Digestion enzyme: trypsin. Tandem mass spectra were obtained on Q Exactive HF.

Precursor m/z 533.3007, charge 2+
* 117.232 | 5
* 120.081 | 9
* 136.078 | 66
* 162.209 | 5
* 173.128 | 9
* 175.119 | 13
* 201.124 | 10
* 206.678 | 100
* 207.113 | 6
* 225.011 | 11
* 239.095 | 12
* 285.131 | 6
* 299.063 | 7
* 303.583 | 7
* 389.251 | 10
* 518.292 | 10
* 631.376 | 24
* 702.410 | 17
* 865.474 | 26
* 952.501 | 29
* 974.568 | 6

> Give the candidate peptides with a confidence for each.
1. ISYAIETIR: almost certain

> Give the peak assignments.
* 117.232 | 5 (?)
* 120.081 | 9 (?)
* 136.078 | 66 (imm Y)
* 162.209 | 5 (?)
* 173.128 | 9 (a2)
* 175.119 | 13 (y1)
* 201.124 | 10 (b2)
* 206.678 | 100 (?)
* 207.113 | 6 (?)
* 225.011 | 11 (?)
* 239.095 | 12 (?)
* 285.131 | 6 (?)
* 299.063 | 7 (?)
* 303.583 | 7 (?)
* 389.251 | 10 (y3)
* 518.292 | 10 (y4)
* 631.376 | 24 (y5)
* 702.410 | 17 (y6)
* 865.474 | 26 (y7)
* 952.501 | 29 (y8)
* 974.568 | 6 (?)

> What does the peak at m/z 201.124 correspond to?
The signal at m/z 201.124 is annotated b2: the first 2 residues (IS), charge 1+.

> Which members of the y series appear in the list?
y1, y3, y4, y5, y6, y7 and y8.

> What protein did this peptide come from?
Uncharacterized protein (PFDSM3638_03425, A0A5C0XRA7), residues 14 to 22.

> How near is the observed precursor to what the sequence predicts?
The computed m/z is 533.3006; the error is therefore +0.2 ppm.